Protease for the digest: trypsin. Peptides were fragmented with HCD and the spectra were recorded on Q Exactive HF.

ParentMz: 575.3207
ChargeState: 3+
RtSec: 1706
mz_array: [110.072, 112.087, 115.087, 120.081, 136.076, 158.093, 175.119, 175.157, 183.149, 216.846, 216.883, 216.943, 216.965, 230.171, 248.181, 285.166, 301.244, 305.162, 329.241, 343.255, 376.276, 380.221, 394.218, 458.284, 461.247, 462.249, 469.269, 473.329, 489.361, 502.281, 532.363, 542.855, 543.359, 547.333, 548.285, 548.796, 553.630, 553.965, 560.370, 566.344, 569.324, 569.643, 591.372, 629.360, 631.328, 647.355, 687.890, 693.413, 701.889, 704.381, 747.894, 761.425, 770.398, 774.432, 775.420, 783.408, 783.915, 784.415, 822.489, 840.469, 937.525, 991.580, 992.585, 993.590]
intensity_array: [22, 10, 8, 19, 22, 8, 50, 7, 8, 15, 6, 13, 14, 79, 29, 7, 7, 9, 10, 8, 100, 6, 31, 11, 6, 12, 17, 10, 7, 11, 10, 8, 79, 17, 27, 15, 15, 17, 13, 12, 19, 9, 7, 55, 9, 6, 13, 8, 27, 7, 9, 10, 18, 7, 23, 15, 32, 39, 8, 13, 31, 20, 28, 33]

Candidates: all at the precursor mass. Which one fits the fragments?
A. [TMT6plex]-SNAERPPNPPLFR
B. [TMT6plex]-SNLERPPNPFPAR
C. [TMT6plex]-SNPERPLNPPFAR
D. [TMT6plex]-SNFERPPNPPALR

Choice A, [TMT6plex]-SNAERPPNPPLFR. b and y ions matched: 12 for A, 5 for B, 5 for C and 4 for D.

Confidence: confident, 99%
Fragment ions: y1 at 175.119, y7 at 840.469, y8 at 937.525, y8++ at 469.269, y11++ at 647.355, y12++ at 704.381, b3 at 502.281, b4 at 631.328, b5++ at 394.218, b8++ at 548.285, b11++ at 701.889, b12++ at 775.420, y1-NH3 at 158.093, y2-NH3 at 305.162, b5-NH3 at 770.398, precursor-H2O+++ at 569.324, precursor-NH3+++ at 569.643, imm R-NH3 at 112.087, imm F at 120.081, whole tag at 230.171